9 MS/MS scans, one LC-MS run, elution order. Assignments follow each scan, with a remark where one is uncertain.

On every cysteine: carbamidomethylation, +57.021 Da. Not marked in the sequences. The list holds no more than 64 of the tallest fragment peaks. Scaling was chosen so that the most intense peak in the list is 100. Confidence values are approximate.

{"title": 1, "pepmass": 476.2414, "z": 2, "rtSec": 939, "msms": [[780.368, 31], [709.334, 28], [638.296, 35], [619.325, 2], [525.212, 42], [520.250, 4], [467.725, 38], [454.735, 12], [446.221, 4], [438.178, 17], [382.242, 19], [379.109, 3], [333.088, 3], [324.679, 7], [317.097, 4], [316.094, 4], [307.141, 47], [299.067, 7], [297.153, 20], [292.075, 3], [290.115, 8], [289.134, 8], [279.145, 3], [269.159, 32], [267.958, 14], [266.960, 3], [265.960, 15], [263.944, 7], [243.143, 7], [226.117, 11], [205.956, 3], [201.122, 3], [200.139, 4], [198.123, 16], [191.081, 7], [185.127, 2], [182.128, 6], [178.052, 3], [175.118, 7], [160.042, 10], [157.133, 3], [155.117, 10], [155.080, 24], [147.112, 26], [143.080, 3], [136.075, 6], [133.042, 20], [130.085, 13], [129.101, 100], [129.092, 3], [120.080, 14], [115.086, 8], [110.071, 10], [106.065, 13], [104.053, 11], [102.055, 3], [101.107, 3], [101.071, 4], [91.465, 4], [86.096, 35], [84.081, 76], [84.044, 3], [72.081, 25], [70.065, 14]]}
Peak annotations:
ion	m/z
y1 +K	147.112
y2 +C	307.141
y3 +M	438.178
y4 +S	525.212
y5 +L	638.296
y6 +A	709.334
y7 +A	780.368
b2 +(carb)-KA	243.143
y1-H2O	129.101
y1-NH3	130.085
y2-NH3	290.115
b2-NH3	226.117
b3-NH3	297.153
p-NH3++	467.725
int. SMC	379.109
imm(K-NH3)	84.081
imm(L/I)	86.096
imm(K)	101.107
imm(M)	104.053
imm(C(cam))	133.042
Sequence: (carb)-KAALSMCK (prob. 80%); or K(carb)AALSMCK (prob. 10%)
The site of the modification is ambiguous.

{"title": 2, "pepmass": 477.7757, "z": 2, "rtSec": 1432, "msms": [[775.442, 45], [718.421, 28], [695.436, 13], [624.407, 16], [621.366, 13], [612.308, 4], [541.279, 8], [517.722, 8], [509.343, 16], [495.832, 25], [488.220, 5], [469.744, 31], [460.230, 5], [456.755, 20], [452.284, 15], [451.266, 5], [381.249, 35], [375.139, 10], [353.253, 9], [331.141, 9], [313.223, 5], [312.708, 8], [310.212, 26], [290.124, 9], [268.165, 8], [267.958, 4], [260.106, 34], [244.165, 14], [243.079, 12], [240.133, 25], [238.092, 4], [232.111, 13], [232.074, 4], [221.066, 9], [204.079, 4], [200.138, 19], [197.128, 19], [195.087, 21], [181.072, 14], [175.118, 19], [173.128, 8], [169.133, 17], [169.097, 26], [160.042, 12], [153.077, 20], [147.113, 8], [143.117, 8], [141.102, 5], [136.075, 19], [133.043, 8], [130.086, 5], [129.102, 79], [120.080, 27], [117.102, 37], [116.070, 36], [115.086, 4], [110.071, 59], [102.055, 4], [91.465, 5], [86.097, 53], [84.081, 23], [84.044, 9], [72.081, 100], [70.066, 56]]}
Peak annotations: none made
Sequence: no reliable match

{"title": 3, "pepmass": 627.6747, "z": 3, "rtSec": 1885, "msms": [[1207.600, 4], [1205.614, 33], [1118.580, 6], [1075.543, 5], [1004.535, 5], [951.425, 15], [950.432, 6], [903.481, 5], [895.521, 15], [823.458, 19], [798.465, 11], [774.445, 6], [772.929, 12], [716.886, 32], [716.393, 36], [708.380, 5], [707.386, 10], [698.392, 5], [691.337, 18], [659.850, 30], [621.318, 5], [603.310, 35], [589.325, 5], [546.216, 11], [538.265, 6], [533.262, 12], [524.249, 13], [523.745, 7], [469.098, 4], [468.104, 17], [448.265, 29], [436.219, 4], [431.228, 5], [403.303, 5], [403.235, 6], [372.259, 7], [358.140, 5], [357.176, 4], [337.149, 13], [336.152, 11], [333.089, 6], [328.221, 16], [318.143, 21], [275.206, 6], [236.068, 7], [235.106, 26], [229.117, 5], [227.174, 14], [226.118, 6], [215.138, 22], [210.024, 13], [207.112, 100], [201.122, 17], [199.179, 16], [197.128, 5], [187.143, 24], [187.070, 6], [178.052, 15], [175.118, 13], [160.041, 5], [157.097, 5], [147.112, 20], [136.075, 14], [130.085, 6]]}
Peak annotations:
ion	m/z
y1 +K	147.112
y2 +K	275.206
y3 +K	403.303
y6 +NQE	774.445
y7 +E	903.481
y8 +T	1004.535
y9 +N	1118.580
y10 +S	1205.614
y10++	603.310
y11++ +L	659.850
y12++ +L	716.393
y13++ +I	772.929
y14++ +T	823.458
b2 +SF	235.106
b3 +T	336.152
y1-NH3	130.085
y12-H2O++	707.386
b3-H2O	318.143
b4-H2O	431.228
a2	207.112
int. TI-CO	187.143
int. TI-H2O	197.128
int. IL-CO	199.179
int. LS	201.122
int. TI	215.138
int. IL	227.174
int. TIL	328.221
Sequence: SFTILLSNTENQEKKK at M+1 (prob. 99%)
Calculated monoisotopic mass: 1879.0051 Da
Bonds covered: 12 of 15

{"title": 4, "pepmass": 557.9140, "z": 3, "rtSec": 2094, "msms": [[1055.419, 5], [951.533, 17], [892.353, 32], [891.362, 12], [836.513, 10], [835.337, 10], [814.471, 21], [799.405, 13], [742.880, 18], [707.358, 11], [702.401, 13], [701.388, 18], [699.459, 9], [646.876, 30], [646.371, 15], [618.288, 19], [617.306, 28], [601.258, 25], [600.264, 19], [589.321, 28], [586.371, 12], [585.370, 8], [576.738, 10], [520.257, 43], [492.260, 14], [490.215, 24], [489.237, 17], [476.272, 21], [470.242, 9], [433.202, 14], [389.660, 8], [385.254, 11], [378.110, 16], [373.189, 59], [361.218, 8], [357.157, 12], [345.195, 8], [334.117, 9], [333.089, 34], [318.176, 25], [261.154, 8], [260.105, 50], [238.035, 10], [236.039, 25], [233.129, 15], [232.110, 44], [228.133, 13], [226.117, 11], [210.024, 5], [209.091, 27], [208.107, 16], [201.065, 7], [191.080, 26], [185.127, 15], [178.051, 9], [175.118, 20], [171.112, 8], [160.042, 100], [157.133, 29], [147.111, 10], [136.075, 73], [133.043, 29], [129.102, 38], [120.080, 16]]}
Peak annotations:
ion	m/z
y1 +K	147.111
y2 +N	261.154
y3 +G	318.176
y4 +N(deam)	433.202
y7++ +CQG	389.660
y8 +G	835.337
y9 +G	892.353
y10 +Y	1055.419
y11++ +P	576.738
b2 +CV	260.105
b3 +L	373.189
b4 +F	520.257
b5 +P	617.306
y1-H2O	129.102
y6-NH3	601.258
a1	133.043
a2	232.110
a3	345.195
a4	492.260
imm(F)	120.080
imm(Y)	136.075
Sequence: CVLFPYGGCQGN(deam)GNK (prob. 98%)
Calculated monoisotopic mass: 1670.7181 Da
Precursor error: +1.2 ppm
Bonds covered: 11 of 14

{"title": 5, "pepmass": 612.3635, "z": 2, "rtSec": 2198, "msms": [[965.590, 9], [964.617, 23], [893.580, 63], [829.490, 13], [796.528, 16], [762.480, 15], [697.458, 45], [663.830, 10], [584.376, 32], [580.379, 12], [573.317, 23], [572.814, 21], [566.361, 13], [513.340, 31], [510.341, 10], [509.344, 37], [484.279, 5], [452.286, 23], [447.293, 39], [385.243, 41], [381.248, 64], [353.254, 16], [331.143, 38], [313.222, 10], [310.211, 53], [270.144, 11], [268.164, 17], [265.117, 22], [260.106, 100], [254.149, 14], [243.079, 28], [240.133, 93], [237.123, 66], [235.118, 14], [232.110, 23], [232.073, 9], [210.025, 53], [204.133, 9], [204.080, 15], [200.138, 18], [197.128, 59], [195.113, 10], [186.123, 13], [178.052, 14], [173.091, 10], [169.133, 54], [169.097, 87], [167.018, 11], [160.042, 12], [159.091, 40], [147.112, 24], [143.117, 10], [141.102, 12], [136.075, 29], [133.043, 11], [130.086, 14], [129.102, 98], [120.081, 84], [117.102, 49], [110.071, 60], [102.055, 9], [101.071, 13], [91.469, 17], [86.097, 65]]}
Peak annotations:
ion	m/z
y4	385.243
y5 +K	513.340
y6 +A	584.376
y7 +L	697.458
y8 +V	796.528
y9 +P	893.580
y9++	447.293
y10 +A	964.617
b2 +VC	260.106
b3 +A	331.143
a2	232.110
int. PGV	254.149
int. APV	268.164
int. PVL	310.211
int. LAK	313.222
int. APVL	381.248
int. PVLAK	509.344
imm(L/I)	86.097
imm(C(cam))	133.043
Sequence: VCAPVLAKPGVI (prob. 99%)
Calculated monoisotopic mass: 1222.7108 Da
Precursor error: +1.4 ppm
Bonds covered: 7 of 11
Specificity: one end was not made by the enzyme

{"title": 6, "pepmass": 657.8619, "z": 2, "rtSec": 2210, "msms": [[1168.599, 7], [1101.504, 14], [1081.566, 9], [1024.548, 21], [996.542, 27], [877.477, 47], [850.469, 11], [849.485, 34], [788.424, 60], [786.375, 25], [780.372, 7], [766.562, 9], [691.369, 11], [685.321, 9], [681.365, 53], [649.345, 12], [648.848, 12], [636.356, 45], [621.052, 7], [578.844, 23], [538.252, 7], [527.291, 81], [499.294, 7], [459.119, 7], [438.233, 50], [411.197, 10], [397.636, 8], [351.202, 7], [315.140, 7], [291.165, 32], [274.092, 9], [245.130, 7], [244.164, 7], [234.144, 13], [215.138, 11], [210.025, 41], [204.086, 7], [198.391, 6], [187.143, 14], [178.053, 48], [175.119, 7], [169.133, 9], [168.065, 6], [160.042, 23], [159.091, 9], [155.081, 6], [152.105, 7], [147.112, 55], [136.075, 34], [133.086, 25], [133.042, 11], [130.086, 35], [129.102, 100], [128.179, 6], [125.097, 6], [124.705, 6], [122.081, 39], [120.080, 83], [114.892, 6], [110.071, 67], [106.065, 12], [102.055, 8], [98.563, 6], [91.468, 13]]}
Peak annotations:
ion	m/z
y1 +K	147.112
y2 +S	234.144
y3 +G	291.165
y4 +F	438.233
y7 +GPV	691.369
y8 +P	788.424
y11++ +RLV	578.844
b2 +(carb)-DR	315.140
b4 +LV	527.291
b6 +PG	681.365
b8 +PV	877.477
b9 +F	1024.548
b10 +G	1081.566
b11 +S	1168.599
y1-H2O	129.102
y1-NH3	130.086
b3-NH3	411.197
a4	499.294
a8	849.485
p-H2O++	648.848
p-NH3++	649.345
int. PG	155.081
int. VPGP	351.202
imm(F)	120.080
Sequence: (carb)-DRLVPGPVFGSK (prob. 75%); or something else (prob. 25%)

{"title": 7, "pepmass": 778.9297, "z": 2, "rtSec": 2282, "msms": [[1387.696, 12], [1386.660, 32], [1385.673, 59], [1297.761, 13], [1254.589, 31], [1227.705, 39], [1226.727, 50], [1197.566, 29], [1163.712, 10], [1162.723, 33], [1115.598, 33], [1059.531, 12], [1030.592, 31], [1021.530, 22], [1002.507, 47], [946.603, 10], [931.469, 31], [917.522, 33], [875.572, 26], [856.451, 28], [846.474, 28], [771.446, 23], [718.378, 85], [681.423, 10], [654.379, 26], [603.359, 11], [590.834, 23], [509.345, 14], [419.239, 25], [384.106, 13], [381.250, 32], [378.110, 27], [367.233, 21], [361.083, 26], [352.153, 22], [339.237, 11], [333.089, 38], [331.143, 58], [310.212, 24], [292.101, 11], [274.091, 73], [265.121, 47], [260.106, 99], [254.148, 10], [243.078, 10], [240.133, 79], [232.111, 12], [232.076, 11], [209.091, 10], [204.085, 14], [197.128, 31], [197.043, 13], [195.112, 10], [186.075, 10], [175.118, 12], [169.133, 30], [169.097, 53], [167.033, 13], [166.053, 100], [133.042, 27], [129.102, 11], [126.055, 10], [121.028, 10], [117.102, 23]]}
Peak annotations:
ion	m/z
y1 +M(ox)	166.053
y2 +V	265.121
y3 +S	352.153
y7	718.378
y8 +K	846.474
y9 +A	917.522
y10 +L	1030.592
y12 +PV	1226.727
y13 +A	1297.761
b2 +VC	260.106
b3 +A	331.143
b12++	603.359
y7-CH4SO	654.379
y12-CH4SO	1162.723
a2	232.111
int. PGV	254.148
int. PVL	310.212
int. PGVI	367.233
int. APVL	381.250
int. PVLAK	509.345
imm(C(cam))	133.042
Sequence: VCAPVLAKPGVISVM(ox) (prob. 99%)
Calculated monoisotopic mass: 1555.8466 Da
Precursor error: -1.1 ppm
Bonds covered: 9 of 14
Specificity: one end was not made by the enzyme

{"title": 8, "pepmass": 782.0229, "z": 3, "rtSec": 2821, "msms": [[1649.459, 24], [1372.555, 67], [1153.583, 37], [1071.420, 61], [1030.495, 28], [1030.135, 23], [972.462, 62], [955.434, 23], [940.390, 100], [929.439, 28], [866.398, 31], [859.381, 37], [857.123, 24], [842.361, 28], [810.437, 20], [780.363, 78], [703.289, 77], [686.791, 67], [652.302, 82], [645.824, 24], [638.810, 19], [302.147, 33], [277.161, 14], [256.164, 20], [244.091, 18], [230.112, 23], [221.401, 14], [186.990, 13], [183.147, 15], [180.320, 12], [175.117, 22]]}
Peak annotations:
ion	m/z
y1 +R	175.117
y6	652.302
y7 +Q	780.363
y8 +C	940.390
y9 +M	1071.420
y12 +PGF	1372.555
y12++	686.791
b15-NH3++	866.398
int. PGF	302.147
Sequence: GSCFHRIIPGFMCQGGDFTR at M+1 (prob. 90%)
Calculated monoisotopic mass: 2342.0507 Da
Bonds covered: 6 of 19

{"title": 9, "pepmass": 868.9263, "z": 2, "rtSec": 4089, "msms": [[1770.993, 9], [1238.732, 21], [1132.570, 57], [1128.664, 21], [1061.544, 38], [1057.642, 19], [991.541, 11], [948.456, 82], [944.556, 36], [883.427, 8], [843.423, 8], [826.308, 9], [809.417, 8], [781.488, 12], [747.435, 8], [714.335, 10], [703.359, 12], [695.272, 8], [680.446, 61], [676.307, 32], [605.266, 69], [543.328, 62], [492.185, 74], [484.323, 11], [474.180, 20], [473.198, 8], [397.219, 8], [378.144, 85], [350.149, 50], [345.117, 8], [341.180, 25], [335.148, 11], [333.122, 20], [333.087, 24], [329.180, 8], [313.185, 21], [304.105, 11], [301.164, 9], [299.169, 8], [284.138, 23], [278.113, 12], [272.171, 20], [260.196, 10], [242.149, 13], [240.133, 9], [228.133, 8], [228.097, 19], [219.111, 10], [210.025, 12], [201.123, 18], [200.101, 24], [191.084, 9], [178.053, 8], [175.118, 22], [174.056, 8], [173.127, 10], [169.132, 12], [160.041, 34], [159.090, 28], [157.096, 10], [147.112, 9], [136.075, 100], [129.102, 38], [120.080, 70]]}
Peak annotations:
ion	m/z
y1 +K	147.112
y2 +L	260.196
y4 +PW	543.328
y5 +C	703.359
y8 +GST	948.456
y9 +I	1061.544
y10 +A	1132.570
b2 +(fo)-WY	378.144
b3 +N	492.185
b4 +L	605.266
b5 +A	676.307
y1-H2O	129.102
b3-H2O	474.180
a2	350.149
int. NL	228.133
int. AIG	242.149
int. YN	278.113
int. PW	284.138
int. NLA	299.169
int. AIGS	329.180
int. PWL	397.219
imm(Y)	136.075
imm(W)	159.090
Sequence: (fo)-WYNLAIGSTCPWLK (prob. 85%); or something else (prob. 15%)
Calculated monoisotopic mass: 1735.8392 Da
Precursor error: -0.7 ppm
Bonds covered: 9 of 13

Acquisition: The specimen is from Homo sapiens. Conditions of this sample: material: urine; time: within 72 hours of birth; extract: MStern Blotting tryptic digest. The proteins had been digested by trypsin. Which instrument and fragmentation? Q Exactive and HCD.